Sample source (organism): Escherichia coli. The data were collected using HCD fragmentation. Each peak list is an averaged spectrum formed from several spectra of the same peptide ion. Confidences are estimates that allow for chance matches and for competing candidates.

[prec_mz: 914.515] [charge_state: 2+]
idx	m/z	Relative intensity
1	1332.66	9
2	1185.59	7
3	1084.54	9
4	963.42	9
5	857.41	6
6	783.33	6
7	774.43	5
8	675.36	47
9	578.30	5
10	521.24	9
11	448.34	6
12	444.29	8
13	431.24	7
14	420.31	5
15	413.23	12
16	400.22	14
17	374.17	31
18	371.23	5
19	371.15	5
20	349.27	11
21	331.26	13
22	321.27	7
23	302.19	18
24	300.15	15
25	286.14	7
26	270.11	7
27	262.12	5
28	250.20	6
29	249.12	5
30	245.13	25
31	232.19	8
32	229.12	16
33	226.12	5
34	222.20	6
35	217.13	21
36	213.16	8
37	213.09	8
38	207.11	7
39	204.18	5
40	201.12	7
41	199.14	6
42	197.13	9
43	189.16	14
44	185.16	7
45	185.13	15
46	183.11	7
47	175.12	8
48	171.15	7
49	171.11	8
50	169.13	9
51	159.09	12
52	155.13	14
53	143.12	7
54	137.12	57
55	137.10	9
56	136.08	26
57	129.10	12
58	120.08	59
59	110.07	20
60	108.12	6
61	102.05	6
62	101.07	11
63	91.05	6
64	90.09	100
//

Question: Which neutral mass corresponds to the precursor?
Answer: Applying (m/z − 1.00728) × 2 yields 1827.015 Da.

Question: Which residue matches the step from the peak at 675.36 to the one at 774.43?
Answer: Peak-to-peak difference 99.07; matches valine (V), residue mass 99.07.

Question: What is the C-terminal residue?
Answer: Lysine, i.e. K.

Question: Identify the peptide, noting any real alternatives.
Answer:
1) K(+8)LVVATDTAFVPFEFK(+8)	99%

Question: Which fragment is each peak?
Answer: 155.13: y1, 302.19: y2, 431.24: y3, 578.30: y4, 675.36: y5, 774.43: y6, 250.20: b2, 349.27: b3, 448.34: b4, 137.12: y1-H2O, 413.23: y3-H2O, 232.19: b2-H2O, 331.26: b3-H2O, 222.20: a2, 321.27: a3, 371.23: int VVAT, 374.17: int PFE, 521.24: int PFEF, 102.05: immonium E, 120.08: immonium F